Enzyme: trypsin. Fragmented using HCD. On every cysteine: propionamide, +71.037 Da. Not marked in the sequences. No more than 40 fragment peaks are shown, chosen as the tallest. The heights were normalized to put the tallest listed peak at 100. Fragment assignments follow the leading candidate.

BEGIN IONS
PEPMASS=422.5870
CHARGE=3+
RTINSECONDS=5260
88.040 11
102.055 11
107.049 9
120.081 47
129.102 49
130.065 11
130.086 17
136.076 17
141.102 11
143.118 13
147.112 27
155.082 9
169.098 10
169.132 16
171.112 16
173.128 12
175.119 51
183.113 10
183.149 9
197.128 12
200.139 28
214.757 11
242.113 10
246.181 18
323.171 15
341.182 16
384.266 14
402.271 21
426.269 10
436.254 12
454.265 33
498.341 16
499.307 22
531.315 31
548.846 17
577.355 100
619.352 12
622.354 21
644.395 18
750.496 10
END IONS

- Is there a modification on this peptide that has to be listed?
  No, none.

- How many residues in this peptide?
  Length: 13 residues.

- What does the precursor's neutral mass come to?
  First m/z − 1.00728, then × 3: 1264.739 Da.

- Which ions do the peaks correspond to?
  129.102 y1-H2O+; 454.265 b5+; 531.315 y5+; 147.112 y1+; 402.271 y4+; 622.354 b7+; 246.181 y2+; 644.395 y6+; 130.086 y1-NH3+; 341.182 PGSV internal; 173.128 y3++; 436.254 b5-H2O+; 102.055 immonium E; 426.269 a5+; 242.113 PGS internal; 183.149 a2+

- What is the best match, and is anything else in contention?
  IPGSVPALEGVVK
Match confidence: very high
Alternatives: none in contention

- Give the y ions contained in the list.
  y1, y2, y3, y4, y5 and y6.

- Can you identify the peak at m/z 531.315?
  mz=531.315; ion=y5+; description=the last 5 residues (EGVVK), charge 1+